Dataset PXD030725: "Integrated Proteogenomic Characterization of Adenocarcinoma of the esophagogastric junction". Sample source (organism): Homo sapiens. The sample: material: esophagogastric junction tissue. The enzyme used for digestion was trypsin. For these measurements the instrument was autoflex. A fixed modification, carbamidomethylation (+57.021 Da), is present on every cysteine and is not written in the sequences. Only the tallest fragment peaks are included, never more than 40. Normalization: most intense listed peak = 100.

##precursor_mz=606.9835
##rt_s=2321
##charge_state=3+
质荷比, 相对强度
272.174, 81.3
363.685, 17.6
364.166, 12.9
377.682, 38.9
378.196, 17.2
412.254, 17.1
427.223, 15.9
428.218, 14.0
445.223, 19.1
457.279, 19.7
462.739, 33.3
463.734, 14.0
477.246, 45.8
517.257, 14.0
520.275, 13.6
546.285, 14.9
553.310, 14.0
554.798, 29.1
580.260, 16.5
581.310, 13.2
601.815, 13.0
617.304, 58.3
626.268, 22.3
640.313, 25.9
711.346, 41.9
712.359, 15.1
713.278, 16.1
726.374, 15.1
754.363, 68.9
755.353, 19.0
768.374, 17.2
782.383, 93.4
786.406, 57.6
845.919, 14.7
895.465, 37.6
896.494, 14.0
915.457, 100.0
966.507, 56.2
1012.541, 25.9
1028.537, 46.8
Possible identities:
1. KGVTACHVALAAYLCGK [very high, 99%]
Mods: only the fixed ones
Elemental formula: C79H131N23O22S2
Calculated mass: 1817.9280 Da
Backbone bonds with an ion: 11 of 16
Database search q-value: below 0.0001
Protein: Thiosulfate sulfurtransferase (TST, Q16762)
Taxon: Homo sapiens
Measured neutral mass: 1817.929 Da
Order not shown by the fragments: G2-A5, C15-K17
Assignments:
m/z 364.166: y3
m/z 377.682: b7²⁺
m/z 427.223: b8²⁺
m/z 457.279: b5
m/z 462.739: b9²⁺
m/z 477.246: y4
m/z 546.285: b11-NH3²⁺
m/z 554.798: b11²⁺
m/z 581.310: b12-H2O²⁺
m/z 601.815: y11²⁺
m/z 617.304: b6
m/z 640.313: y5
m/z 711.346: y6
m/z 726.374: a7
m/z 754.363: b7
m/z 782.383: y7
m/z 845.919: y16²⁺
m/z 895.465: y8
m/z 966.507: y9